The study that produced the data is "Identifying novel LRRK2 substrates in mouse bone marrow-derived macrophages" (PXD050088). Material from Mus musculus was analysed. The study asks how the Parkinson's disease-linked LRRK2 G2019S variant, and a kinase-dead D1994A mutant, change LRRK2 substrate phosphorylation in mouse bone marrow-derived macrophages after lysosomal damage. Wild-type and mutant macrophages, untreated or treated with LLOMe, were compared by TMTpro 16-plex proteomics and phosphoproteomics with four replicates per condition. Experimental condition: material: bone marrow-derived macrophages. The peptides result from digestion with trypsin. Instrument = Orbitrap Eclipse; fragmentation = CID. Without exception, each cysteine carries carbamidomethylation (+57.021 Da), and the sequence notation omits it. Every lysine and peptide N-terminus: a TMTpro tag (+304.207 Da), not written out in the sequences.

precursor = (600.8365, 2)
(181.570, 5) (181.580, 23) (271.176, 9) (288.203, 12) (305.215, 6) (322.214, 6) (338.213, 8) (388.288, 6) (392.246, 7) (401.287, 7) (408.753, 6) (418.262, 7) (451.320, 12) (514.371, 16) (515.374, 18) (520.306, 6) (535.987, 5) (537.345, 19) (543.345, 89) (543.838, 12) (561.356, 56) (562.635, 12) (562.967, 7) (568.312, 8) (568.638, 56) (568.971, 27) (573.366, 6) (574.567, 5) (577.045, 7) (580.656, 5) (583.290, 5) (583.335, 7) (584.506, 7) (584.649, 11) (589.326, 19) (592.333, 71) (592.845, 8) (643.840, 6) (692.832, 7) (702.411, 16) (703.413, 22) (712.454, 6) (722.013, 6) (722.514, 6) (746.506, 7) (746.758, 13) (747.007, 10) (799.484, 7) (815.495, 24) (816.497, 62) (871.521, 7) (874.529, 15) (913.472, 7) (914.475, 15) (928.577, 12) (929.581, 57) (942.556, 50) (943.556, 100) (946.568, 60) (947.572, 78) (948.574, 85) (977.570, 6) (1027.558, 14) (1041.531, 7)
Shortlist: {"SQS[Phospho]LIIR": "probable", "SQS[Phospho]LLLR": "outside chance"}
Modified residues: phosphorylation on S3 | Matched intensity: 11% | Bonds covered: 5 of 6 | Observed mass: 1199.658 Da
Matched peaks, assuming the first: 271.176 = y2-NH3, 288.203 = y2, 305.215 = cleaved tag, 392.246 = b1, 401.287 = y3, 514.371 = y4, 520.306 = b2, 589.326 = b3-H3PO4, 702.411 = b4-H3PO4, 815.495 = b5-H3PO4, 913.472 = b5, 928.577 = b6-H3PO4